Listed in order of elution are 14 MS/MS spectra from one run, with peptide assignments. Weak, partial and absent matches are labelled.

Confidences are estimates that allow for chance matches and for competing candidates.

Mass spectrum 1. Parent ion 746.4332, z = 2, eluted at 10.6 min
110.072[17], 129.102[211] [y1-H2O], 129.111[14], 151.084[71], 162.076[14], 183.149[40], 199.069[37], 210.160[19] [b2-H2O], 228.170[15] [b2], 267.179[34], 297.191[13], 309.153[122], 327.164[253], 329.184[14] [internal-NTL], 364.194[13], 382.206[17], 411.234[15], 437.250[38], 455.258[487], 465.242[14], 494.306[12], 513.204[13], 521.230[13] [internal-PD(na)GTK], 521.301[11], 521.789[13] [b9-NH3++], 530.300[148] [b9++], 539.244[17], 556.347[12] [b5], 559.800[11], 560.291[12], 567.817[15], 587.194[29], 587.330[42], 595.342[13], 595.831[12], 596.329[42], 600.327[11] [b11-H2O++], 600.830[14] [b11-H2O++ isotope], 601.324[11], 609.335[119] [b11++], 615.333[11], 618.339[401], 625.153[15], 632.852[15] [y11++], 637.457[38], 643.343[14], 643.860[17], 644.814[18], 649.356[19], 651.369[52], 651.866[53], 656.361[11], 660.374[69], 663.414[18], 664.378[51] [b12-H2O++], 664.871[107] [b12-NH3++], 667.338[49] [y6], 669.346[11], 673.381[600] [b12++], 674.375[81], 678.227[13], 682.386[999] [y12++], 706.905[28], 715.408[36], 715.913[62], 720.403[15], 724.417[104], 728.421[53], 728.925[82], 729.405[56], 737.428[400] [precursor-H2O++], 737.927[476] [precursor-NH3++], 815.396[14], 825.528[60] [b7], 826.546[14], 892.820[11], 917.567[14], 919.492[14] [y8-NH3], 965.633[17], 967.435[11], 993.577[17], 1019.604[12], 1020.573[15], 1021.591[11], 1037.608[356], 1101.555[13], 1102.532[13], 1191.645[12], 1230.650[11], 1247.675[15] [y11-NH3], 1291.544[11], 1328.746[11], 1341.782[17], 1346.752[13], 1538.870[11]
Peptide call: KVNTLIRPDGTKK with a sodium ion in place of a proton (+21.982 Da); the site is not settled
Estimated confidence: 0.90
Other possibilities: none found

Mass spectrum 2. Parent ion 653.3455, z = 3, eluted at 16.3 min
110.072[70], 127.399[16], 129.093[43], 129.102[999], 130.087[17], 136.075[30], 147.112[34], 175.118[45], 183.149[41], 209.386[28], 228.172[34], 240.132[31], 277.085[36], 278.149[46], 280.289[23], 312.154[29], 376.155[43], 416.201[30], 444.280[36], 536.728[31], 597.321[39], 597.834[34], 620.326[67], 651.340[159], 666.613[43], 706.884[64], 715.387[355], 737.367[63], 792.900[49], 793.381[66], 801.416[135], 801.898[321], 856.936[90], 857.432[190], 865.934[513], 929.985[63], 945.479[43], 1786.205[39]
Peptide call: unknown

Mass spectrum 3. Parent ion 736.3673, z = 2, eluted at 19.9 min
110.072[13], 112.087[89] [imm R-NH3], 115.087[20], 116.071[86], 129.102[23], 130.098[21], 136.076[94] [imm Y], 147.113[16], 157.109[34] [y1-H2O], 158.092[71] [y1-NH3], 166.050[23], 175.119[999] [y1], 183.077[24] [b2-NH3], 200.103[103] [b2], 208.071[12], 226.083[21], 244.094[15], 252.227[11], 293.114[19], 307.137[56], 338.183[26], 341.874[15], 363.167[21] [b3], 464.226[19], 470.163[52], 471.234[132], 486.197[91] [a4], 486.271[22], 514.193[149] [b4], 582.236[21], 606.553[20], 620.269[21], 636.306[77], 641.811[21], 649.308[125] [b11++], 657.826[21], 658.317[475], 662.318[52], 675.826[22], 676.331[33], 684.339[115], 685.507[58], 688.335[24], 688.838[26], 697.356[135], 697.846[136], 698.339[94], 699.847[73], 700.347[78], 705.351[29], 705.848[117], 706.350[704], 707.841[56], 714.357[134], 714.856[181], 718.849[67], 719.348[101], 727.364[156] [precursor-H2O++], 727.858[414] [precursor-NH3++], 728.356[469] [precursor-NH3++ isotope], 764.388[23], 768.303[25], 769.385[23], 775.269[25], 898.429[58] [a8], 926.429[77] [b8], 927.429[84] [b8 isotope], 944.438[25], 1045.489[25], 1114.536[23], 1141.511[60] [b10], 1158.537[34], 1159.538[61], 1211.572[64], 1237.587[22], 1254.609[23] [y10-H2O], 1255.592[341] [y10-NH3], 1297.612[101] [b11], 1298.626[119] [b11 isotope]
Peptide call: AQYEALVETNRR plus a sodium ion in place of a proton (+21.982 Da), site not determined
Estimated confidence: 0.90
Other possibilities: none found

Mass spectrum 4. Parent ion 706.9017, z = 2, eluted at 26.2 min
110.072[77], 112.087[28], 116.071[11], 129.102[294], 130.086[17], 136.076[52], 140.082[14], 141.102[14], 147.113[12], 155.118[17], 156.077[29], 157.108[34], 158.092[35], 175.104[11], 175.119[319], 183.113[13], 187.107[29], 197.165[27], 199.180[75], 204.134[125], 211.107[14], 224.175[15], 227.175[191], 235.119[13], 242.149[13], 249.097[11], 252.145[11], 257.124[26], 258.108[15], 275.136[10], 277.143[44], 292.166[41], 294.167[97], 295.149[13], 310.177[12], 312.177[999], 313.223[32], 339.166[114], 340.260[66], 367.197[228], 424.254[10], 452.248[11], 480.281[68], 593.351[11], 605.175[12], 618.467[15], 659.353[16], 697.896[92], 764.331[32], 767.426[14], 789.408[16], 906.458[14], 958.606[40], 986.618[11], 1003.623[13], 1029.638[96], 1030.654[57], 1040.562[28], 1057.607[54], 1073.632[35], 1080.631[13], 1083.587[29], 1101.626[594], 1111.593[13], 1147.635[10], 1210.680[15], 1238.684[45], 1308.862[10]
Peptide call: unassigned

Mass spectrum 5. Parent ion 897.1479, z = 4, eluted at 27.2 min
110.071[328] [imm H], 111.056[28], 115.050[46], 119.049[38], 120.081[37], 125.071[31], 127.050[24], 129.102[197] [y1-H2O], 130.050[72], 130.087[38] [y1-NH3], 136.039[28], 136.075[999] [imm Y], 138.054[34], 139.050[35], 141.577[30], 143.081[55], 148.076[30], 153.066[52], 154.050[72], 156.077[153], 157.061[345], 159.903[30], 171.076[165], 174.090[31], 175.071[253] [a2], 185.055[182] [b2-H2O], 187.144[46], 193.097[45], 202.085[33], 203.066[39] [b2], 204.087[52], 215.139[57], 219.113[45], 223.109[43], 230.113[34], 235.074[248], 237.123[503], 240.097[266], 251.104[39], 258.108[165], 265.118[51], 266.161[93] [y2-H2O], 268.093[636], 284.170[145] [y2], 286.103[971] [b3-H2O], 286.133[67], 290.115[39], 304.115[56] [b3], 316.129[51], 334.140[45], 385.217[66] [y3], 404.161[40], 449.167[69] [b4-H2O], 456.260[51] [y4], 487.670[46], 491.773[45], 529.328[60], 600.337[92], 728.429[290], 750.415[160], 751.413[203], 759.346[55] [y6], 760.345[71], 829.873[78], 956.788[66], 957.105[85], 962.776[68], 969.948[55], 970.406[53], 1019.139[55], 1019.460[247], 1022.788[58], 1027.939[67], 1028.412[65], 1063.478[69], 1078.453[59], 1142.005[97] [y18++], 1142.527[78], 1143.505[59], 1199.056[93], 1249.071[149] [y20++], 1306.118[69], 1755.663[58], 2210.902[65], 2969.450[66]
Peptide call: DSTYSM(ox)SSTLTLTKDEYERHNSYTC(cam)E(me)ATHK
Estimated confidence: 0.20
Other possibilities: DSTYSM(ox)SSTLTLTKDEYER(me)HNSYTC(cam)EATHK (0.10); other (0.70)

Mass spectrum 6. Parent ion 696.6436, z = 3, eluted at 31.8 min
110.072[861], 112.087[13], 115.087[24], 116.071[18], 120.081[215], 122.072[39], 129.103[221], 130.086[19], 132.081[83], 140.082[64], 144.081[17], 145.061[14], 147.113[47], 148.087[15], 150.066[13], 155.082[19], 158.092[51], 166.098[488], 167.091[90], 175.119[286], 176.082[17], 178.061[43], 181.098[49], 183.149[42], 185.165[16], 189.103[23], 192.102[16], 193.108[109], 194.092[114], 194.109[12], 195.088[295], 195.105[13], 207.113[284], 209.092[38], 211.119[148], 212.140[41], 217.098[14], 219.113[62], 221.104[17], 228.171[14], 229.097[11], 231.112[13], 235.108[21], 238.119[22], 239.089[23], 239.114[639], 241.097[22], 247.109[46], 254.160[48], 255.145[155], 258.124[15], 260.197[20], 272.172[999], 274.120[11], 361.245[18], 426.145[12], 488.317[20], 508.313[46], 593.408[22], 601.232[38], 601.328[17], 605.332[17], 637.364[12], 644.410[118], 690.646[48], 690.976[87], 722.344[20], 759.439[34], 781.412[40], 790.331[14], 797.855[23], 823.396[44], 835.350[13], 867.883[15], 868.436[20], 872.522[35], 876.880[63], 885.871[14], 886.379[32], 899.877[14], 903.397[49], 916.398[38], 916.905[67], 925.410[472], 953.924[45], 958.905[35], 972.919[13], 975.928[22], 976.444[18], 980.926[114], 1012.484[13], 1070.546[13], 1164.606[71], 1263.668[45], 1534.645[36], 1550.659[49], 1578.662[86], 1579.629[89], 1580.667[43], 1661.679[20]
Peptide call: unassigned

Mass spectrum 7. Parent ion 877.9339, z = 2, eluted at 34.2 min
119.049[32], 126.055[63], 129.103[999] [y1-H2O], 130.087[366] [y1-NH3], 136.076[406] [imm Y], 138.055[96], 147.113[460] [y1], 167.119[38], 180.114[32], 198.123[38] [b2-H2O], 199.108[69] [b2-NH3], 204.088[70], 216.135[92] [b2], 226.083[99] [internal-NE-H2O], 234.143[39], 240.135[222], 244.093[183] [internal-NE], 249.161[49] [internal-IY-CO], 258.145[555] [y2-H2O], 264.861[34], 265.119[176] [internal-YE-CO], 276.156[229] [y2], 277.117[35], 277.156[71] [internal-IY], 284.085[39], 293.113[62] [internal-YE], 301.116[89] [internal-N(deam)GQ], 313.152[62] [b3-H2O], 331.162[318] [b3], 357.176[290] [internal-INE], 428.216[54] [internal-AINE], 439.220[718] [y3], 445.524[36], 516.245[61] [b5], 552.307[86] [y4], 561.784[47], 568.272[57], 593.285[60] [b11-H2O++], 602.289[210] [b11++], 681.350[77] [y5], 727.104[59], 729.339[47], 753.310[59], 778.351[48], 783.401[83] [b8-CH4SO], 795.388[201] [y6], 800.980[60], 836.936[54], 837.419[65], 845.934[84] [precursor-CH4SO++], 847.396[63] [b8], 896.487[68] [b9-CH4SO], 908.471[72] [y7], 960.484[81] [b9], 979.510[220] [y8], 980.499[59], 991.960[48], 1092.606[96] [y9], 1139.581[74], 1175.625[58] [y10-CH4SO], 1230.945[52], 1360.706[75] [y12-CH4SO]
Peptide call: KSN(deam)GQM(ox)LAINEIYEK
Estimated confidence: 0.99
Other possibilities: none found
Chemical formula: C75H123N19O27S | Intensity explained: 83% | Bond coverage: 12 of 14

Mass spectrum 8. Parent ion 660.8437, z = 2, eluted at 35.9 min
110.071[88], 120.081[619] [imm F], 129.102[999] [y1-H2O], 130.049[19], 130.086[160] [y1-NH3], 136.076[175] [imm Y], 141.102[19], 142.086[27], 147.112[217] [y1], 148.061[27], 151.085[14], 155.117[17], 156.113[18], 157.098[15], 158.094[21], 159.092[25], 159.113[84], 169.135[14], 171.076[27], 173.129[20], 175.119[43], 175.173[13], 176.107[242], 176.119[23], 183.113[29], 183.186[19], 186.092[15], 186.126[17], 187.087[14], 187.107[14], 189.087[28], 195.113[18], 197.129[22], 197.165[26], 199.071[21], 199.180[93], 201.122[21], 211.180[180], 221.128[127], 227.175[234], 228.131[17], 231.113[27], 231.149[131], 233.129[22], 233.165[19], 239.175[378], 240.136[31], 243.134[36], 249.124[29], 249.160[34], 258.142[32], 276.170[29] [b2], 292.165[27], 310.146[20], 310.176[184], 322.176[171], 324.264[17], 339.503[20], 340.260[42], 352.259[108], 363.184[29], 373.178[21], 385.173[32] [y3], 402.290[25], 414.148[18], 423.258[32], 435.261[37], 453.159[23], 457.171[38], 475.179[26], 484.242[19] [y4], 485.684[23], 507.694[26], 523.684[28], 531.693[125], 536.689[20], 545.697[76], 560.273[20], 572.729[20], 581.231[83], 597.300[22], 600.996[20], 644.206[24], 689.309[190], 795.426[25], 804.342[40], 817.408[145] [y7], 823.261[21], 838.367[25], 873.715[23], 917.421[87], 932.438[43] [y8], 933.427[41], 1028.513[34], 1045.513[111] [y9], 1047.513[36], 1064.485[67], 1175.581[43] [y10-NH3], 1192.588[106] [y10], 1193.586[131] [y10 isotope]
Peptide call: KFLDGIYVSEK + a sodium ion in place of a proton (+21.982 Da) (site open)
Estimated confidence: 0.90
Other possibilities: none found

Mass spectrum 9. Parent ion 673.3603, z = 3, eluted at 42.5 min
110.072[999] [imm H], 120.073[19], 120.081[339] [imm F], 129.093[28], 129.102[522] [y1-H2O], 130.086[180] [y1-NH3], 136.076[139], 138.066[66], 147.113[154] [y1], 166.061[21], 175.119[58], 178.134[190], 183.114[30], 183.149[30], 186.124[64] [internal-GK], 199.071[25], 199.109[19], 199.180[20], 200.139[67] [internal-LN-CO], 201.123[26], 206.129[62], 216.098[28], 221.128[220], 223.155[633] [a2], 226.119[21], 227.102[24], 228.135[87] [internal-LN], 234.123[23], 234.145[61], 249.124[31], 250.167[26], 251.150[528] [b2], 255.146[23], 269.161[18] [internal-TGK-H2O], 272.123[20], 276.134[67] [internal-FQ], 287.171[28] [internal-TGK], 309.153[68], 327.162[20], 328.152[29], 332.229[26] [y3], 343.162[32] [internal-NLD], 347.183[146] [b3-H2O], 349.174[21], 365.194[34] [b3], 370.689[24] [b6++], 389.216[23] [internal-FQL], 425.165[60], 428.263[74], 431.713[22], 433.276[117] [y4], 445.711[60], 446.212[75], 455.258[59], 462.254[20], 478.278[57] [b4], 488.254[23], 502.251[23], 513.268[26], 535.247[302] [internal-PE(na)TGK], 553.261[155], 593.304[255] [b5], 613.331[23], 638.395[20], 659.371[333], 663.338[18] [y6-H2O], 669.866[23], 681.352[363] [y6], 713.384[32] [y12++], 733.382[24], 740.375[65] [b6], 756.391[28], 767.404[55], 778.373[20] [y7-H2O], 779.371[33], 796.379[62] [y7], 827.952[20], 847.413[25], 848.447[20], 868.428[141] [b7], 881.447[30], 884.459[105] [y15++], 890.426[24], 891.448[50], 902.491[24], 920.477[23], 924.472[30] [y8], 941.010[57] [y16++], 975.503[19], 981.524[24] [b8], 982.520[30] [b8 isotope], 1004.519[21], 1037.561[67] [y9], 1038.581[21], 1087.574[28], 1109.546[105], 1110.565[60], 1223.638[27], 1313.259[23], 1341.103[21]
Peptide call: HLNLDFQLIKDPETGKK plus a sodium ion in place of a proton (+21.982 Da), site not determined
Estimated confidence: 0.90
Other possibilities: none found

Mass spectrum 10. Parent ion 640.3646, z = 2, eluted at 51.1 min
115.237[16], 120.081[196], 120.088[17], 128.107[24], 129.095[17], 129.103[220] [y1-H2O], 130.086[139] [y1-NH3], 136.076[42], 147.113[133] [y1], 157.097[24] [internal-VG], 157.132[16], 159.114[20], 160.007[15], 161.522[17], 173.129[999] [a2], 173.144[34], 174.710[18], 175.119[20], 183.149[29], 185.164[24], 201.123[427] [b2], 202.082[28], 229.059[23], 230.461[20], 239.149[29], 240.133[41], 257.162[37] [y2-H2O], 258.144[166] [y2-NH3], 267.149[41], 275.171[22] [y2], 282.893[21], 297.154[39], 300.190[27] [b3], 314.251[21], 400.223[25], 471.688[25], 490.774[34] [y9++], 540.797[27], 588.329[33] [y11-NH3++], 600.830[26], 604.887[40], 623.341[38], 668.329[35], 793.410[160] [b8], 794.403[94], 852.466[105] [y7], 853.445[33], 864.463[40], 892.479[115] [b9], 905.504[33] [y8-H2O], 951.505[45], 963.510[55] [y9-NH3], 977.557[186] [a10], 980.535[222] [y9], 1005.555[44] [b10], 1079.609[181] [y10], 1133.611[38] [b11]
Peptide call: SIVGATLEVIQK and a sodium ion in place of a proton (+21.982 Da), position not fixed by the fragments
Estimated confidence: 0.90
Other possibilities: none found

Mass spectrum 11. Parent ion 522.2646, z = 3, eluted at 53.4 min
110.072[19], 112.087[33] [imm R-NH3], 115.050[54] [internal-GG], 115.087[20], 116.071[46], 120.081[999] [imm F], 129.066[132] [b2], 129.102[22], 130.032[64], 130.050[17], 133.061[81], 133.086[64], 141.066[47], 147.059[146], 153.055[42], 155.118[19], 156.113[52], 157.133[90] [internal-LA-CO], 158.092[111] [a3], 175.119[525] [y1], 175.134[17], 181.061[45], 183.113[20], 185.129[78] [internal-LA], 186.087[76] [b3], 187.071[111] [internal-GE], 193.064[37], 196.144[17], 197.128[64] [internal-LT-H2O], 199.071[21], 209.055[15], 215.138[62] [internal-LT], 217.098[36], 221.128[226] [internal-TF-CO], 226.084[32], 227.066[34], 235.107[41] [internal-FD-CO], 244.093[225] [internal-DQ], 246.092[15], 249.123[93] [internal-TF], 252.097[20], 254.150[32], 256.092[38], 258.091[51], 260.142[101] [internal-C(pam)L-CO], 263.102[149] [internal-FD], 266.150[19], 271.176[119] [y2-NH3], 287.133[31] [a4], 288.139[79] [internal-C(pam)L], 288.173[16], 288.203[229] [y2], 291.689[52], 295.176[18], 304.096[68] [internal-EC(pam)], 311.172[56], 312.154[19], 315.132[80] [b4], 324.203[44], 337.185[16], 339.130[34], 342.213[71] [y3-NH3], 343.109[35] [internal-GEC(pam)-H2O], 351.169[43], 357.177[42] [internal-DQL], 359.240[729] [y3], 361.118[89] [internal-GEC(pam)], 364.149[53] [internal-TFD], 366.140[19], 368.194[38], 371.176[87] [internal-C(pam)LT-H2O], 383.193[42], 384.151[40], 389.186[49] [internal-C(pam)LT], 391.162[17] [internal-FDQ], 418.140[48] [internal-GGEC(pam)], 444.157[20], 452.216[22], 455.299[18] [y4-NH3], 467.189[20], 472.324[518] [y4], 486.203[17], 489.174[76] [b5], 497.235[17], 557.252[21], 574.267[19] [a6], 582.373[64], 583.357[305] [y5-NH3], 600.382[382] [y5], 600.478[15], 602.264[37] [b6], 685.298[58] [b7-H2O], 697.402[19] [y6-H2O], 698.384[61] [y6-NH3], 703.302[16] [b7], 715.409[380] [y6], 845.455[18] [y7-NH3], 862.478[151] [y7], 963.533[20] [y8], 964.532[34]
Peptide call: AGGEC(pam)LTFDQLALR
Estimated confidence: 0.70
Other possibilities: other (0.30)

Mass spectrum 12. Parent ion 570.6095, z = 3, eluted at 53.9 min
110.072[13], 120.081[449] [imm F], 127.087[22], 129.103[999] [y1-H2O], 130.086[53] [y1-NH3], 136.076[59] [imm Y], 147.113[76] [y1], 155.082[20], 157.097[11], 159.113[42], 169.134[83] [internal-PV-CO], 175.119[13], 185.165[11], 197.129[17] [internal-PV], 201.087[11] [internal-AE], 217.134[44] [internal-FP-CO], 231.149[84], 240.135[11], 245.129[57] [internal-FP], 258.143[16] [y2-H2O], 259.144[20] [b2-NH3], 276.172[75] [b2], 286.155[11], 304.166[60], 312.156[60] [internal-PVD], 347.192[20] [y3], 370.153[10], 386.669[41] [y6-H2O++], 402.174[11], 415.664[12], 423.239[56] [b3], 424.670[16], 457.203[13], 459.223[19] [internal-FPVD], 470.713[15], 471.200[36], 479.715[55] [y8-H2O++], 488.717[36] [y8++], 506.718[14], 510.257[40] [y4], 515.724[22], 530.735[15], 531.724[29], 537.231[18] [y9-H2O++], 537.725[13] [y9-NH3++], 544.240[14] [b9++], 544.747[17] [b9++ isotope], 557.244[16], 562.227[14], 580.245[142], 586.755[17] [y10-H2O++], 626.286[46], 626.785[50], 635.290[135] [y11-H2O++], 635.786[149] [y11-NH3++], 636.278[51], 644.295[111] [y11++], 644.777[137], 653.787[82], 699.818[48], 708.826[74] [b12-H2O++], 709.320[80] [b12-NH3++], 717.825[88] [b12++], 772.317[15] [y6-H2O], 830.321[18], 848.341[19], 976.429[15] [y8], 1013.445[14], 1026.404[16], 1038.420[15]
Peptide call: FKFPVDSVELYAEK with a potassium ion in place of a proton (+37.956 Da) (unlocalised)
Estimated confidence: 0.90
Other possibilities: none found

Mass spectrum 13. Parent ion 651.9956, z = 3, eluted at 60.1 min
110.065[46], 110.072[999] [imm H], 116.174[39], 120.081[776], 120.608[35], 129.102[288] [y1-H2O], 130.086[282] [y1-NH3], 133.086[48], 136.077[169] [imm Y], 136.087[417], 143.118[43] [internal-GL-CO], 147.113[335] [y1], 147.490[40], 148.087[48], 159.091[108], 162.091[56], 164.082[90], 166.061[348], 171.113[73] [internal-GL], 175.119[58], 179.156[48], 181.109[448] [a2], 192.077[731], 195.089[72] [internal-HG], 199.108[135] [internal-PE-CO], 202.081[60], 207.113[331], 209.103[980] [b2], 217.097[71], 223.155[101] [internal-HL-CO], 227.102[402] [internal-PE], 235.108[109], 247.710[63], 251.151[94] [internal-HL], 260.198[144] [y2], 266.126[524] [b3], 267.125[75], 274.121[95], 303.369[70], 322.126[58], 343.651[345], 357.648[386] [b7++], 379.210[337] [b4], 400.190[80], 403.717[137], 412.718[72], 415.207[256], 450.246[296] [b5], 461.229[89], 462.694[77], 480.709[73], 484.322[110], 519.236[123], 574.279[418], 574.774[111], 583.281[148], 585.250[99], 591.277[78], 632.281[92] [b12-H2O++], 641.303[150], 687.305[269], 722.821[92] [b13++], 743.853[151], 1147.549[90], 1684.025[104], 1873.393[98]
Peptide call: AHGLAPEIPEDLYHLIK with a calcium ion in place of two protons (+37.947 Da) (unlocalised)
Estimated confidence: 0.90
Other possibilities: none found

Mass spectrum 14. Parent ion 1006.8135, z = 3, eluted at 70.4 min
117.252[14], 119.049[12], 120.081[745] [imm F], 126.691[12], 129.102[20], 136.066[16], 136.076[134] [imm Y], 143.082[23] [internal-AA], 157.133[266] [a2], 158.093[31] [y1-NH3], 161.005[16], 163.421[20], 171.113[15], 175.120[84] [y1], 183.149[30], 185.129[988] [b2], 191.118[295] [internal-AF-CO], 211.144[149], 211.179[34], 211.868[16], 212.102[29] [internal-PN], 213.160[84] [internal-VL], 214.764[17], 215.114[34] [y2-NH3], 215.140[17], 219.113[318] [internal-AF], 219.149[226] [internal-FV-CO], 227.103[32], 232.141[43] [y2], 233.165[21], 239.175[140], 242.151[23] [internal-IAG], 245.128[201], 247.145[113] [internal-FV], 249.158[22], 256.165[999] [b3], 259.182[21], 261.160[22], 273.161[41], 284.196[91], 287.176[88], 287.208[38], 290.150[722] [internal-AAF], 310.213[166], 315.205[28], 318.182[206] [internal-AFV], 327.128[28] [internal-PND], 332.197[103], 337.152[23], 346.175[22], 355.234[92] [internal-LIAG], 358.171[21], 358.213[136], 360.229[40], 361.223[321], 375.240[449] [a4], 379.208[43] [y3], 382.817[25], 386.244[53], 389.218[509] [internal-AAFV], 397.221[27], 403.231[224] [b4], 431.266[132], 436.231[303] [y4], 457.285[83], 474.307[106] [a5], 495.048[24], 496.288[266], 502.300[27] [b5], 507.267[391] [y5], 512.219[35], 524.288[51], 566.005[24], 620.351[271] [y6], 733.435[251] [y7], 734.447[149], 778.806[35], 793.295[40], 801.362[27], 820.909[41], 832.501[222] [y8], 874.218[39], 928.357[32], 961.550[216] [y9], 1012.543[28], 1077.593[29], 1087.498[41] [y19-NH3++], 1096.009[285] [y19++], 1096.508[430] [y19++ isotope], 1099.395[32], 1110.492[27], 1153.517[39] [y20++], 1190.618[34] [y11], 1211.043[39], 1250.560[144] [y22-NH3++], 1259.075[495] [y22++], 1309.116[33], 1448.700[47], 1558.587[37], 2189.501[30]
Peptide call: IAAFVPNDGC(cam)LNYIEENDEVLIAGFGR + a sodium ion in place of a proton (+21.982 Da) (site open)
Estimated confidence: 0.90
Other possibilities: none found

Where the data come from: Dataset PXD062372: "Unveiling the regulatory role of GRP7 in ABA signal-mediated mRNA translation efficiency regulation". Sample species: Arabidopsis thaliana. Sample details: material: seedlings, 3 days old; strain: Col-0; genotype: pACTIN2::FLAG-eL18y transgenic; extract: anti-FLAG immunoprecipitate; method: in-gel digest, nanoLC-MS/MS Q Exactive. Enzymatic digestion was performed using trypsin. The fragmentation method was HCD.